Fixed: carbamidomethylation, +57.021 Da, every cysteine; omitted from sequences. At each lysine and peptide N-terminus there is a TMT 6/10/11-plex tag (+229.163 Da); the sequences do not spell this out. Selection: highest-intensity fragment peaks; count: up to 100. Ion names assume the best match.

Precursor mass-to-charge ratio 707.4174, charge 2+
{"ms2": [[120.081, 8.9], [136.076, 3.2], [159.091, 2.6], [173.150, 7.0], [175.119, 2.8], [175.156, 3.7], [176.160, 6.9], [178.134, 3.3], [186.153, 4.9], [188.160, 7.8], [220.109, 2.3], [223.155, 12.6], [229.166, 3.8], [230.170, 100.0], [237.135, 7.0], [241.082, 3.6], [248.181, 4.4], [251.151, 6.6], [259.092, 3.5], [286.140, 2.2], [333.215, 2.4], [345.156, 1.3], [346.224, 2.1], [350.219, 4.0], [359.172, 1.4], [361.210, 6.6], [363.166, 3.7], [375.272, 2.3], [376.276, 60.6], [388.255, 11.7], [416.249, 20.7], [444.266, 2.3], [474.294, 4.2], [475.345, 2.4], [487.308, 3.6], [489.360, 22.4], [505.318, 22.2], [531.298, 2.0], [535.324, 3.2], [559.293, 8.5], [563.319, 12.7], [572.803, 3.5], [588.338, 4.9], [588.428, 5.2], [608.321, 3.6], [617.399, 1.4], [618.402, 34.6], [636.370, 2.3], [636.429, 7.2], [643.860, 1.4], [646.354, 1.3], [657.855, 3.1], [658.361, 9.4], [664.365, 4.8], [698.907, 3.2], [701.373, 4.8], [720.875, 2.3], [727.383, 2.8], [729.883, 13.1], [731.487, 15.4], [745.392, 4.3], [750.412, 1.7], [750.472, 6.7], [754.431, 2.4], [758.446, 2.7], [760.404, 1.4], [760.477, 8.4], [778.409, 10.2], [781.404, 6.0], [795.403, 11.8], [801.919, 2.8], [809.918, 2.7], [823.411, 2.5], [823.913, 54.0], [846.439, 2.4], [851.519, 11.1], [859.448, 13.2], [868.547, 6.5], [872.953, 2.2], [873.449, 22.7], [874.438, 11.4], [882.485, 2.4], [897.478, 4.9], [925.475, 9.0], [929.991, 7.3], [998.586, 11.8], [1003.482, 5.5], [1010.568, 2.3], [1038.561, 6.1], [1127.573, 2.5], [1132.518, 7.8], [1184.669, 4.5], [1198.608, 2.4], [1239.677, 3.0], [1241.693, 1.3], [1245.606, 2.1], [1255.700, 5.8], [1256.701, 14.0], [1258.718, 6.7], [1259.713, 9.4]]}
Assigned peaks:
immonium F 120.081
immonium W 159.091
intact tag 230.170
FTN-H2O internal 345.156
FTN internal 363.166
y1 376.276
a1 388.255
b1 416.249
y2 489.360
a2 535.324
b2 563.319
a3 636.370
y3 636.429
b3-H2O 646.354
b3 664.365
prec-NH3++ 698.907
a4 750.412
y4 750.472
b4-H2O 760.404
b4 778.409
y5 851.519
a5 897.478
b5 925.475
y6 998.586
a6 1010.568
b6 1038.561
Best candidate: WFTNFLK (confidence 99%)
Modified residues: only the fixed ones
Elemental formula: C65[13C]8H106N12[15N]2O14
Calculated monoisotopic mass: 1412.8222 Da
Explained intensity: 41%
Backbone bonds with an ion: 6 of 6
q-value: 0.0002
Protein match: Mitochondrial amidoxime reducing component 2 (MTARC2, Q969Z3)
Residues: 167-173
Measured neutral mass: 1412.820 Da

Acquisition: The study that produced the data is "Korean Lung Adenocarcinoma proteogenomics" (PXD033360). The sample is from Homo sapiens. Conditions of this sample: material: lung tissue; clinical group: never-smoker lung adenocarcinoma without EGFR or ALK alteration; extract: tryptic peptides, high-pH reversed-phase fraction, global proteome; fraction: 13. Peptides were generated by digestion with trypsin. Mass spectrometer: Q Exactive. Fragmentation method: HCD.